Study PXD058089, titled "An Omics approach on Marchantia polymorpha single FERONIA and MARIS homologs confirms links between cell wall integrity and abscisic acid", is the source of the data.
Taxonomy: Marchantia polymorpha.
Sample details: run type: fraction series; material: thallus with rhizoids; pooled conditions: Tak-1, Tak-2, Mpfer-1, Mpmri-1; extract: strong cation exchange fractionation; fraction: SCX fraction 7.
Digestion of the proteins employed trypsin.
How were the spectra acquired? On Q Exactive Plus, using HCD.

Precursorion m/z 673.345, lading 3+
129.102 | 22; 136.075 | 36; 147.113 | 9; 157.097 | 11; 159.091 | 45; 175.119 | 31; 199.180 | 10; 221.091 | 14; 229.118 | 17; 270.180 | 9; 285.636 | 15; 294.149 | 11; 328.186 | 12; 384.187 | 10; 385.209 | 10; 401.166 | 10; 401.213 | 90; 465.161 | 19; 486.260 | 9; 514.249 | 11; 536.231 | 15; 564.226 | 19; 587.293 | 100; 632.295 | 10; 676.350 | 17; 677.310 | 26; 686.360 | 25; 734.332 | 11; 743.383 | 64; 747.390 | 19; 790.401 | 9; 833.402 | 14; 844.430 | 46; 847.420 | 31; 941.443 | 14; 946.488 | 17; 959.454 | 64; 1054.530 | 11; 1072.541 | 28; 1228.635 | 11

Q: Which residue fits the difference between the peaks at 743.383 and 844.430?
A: Observed 101.047, residue mass 101.048, matched to threonine (T).

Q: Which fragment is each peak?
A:
175.119 → y1
401.213 → y3
587.293 → y4
294.149 → y4^2+
686.360 → y5
743.383 → y6
844.430 → y7
959.454 → y8
1072.541 → y9
1228.635 → y11
221.091 → b2
465.161 → b4
564.226 → b5
677.310 → b6
790.401 → b7
847.420 → b8
946.488 → b9
384.187 → y3-NH3
285.636 → y4-NH3^2+
941.443 → y8-H2O
1054.530 → y9-H2O
536.231 → a5
129.102 → internal GV-CO
157.097 → internal GV
229.118 → internal LD
270.180 → internal IGV
328.186 → internal DVI
385.209 → internal GVLD
401.166 → internal GEDV
136.075 → imm. Y
159.091 → imm. W

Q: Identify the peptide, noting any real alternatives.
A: YGEDVIIGVLDTGVWPER
Match probability: 0.99

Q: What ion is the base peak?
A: m/z 587.293 is labelled y4, which refers to the last 4 residues (WPER), charge 1+.

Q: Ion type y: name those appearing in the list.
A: y1, y3, y4, y5, y6, y7, y8, y9 and y11.

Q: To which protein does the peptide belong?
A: Subtilisin-like protease (Mp_5g07150, A0AAF6BFT9), residues 154 to 171 (other genes whose proteins hold it: 1).